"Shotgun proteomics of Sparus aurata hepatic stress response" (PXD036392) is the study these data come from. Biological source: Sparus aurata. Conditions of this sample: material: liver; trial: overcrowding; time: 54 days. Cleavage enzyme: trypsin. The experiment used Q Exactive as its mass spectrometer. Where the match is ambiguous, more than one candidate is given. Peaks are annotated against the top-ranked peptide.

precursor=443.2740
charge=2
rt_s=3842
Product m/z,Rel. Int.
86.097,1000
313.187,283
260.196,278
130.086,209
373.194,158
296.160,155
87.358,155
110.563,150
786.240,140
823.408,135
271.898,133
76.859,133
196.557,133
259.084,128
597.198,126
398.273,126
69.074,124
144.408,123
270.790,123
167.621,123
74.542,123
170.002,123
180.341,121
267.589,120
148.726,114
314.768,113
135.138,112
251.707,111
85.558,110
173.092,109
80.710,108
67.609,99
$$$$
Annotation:
260.196,y2+
313.187,b3+
130.086,y1-NH3+
296.160,b3-NH3+
86.097,Imm-L/I
Best match: VVNALELK, probability 0.80